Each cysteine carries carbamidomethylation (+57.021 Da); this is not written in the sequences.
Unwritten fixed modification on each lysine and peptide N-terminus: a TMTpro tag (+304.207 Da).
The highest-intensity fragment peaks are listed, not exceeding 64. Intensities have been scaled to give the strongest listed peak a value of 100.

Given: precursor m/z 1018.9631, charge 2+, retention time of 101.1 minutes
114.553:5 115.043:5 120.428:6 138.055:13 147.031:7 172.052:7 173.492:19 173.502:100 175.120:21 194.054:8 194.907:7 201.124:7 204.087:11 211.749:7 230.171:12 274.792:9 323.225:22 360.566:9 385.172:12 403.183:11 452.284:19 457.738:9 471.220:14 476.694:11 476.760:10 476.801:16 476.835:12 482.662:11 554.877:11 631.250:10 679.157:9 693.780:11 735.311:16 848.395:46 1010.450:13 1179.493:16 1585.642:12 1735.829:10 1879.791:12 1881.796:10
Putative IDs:
* FNYESEDISCPSER [fairly confident, 90%]
Modifications: only the fixed ones
Calculated monoisotopic mass: 2035.9118 Da
Matched intensity: 29%
Bond coverage: 5 of 13
Protein: Anoctamin-6 (Ano6, Q6P9J9)
Precursor neutral mass: 2035.912 Da
Residues the ladder does not order: N2-E4, S5-D7, S9-E13
Identified fragments: 175.120 y1 | 735.311 y6 | 848.395 y7 | 1179.493 y10 | 1585.642 y13 | 452.284 b1 | 471.220 y4-NH3 | 631.250 y5-NH3 | 1010.450 parent-NH3²⁺

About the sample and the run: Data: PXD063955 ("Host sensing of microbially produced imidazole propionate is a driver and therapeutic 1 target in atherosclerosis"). The sample derives from Mus musculus. Digested with trypsin. Mass spectrometer Orbitrap Fusion, fragmentation HCD.